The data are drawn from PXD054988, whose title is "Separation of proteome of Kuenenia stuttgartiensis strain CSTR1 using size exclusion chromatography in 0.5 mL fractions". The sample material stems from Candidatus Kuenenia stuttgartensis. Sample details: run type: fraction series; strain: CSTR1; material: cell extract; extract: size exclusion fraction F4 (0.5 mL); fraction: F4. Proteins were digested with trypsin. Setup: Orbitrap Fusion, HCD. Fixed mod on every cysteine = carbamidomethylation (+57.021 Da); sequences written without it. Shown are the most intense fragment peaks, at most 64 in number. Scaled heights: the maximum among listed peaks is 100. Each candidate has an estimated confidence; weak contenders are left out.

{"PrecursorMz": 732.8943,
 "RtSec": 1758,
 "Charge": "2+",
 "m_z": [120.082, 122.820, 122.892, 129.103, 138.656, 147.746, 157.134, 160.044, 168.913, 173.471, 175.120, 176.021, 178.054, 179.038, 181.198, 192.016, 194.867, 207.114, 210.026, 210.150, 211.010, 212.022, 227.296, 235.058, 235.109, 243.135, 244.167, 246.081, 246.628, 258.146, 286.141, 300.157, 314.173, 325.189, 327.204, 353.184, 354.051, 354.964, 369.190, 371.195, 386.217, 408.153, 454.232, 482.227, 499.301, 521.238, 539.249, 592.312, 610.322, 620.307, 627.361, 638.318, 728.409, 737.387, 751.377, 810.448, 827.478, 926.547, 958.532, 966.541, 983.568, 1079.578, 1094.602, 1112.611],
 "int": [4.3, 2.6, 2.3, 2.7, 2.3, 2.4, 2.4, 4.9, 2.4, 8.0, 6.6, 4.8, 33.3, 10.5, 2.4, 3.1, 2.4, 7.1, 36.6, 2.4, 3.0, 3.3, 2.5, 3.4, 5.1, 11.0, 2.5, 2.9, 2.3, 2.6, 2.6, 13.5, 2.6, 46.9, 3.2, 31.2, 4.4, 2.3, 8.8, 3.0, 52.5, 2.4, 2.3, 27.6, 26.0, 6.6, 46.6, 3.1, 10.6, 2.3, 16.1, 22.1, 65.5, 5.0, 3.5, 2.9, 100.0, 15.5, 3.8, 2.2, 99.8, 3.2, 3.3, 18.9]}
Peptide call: [Gln->pyro-Glu]-QGALEGVVTQLPNR, almost certain
Molecular formula: C63H105N19O21; Calculated mass: 1463.7732 Da; Mass error: +0.5 ppm; Explained intensity: 78%; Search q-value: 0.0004; From protein: Small ribosomal subunit protein uS4 (rpsD, A0A2C9CID0); Organism: Kuenenia stuttgartiensis; Neutral mass: 1463.774 Da; Order taken from the database: Q1-L4, P12-N13
Identified fragments:
ion	m/z
y1+	175.120
int. LE	243.135
int. EGV	286.141
int. LEG	300.157
int. ALE	314.173
a4+	325.189
b4+	353.184
y3-NH3+	369.190
int. GALE	371.195
y3+	386.217
a5+	454.232
b5+	482.227
y4+	499.301
b6-H2O+	521.238
b6+	539.249
a7+	610.322
b7-H2O+	620.307
y5+	627.361
b7+	638.318
y6+	728.409
b8+	737.387
y7-NH3+	810.448
y7+	827.478
y8+	926.547
y9-NH3+	966.541
y9+	983.568
b11+	1079.578
y10-H2O+	1094.602
y10+	1112.611